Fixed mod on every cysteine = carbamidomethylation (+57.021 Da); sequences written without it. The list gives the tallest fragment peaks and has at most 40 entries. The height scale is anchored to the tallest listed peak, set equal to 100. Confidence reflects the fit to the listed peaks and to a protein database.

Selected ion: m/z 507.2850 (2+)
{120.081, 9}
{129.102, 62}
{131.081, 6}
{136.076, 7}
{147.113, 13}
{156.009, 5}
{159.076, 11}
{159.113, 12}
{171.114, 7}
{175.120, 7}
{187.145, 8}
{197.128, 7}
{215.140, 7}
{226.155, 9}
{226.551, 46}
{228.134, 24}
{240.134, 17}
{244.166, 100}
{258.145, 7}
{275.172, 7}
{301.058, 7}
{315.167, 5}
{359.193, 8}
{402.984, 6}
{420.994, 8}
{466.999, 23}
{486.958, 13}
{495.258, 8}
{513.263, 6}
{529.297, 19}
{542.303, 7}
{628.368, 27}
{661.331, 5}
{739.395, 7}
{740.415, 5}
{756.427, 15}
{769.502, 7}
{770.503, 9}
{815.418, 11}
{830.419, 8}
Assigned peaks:
147.113: y1
244.166: y2
359.193: y3
529.297: y5
628.368: y6
756.427: y7
159.076: b2
258.145: b3
129.102: y1-H2O
226.155: y2-H2O
739.395: y7-NH3
240.134: b3-H2O
131.081: a2
315.167: internal-SVQ
Suggested sequence: ASVQVAVDPK - very strong, 99%
Monoisotopic mass: 1012.5553 Da | Precursor error: +0.1 ppm | Matched intensity: 53% | Backbone bonds with an ion: 7 of 9 | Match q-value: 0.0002 | Precursor neutral mass: 1012.555 Da | Residues the ladder does not order: A1-S2, A6-V7

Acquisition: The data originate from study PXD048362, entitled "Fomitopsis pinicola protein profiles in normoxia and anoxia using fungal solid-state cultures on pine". Sample organism: Fomitopsis pinicola. The digest was prepared with trypsin. Instrument used: Orbitrap Exploris 480.